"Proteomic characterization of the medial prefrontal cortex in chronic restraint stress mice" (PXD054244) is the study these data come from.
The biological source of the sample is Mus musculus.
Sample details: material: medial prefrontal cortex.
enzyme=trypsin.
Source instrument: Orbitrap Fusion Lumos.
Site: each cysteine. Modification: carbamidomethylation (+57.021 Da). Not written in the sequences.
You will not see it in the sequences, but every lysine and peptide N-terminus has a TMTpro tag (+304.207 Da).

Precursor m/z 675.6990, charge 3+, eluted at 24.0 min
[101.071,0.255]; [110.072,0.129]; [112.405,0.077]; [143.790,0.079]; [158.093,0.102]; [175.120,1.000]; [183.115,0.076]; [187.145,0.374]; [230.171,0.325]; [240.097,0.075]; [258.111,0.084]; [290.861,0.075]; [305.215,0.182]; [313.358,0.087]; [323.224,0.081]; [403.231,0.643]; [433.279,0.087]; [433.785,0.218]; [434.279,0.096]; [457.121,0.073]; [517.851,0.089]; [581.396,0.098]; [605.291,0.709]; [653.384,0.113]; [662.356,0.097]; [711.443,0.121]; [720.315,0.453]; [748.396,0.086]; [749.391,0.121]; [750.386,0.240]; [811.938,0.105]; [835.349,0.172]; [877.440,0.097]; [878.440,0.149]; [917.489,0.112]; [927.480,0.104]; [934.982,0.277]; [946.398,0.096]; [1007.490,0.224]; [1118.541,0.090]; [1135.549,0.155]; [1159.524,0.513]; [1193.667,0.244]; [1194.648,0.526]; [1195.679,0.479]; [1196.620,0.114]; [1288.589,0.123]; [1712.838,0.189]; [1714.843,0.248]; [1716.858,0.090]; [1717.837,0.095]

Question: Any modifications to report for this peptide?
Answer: No, nothing to report.

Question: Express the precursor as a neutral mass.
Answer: 2024.075 Da, calculated as (m/z − 1.00728) × 3.

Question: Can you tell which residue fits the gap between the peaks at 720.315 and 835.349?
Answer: The spacing comes out at 115.034. That corresponds to aspartate (D), residue mass 115.027.

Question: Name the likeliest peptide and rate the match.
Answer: KEPVQDDSDLDR (high)

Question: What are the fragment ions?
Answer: {"imm. Q": 101.071, "y1-NH3": 158.093, "y1": 175.120, "tag ion": 305.215, "y3": 403.231, "b2(2+)": 433.785, "y5": 605.291, "b6(2+)": 653.384, "y6": 720.315, "b9(2+)": 811.938, "y7": 835.349, "b11-NH3(2+)": 917.489, "y10": 1159.524, "y11": 1288.589}

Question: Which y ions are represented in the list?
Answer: y1, y3, y5, y6, y7, y10 and y11.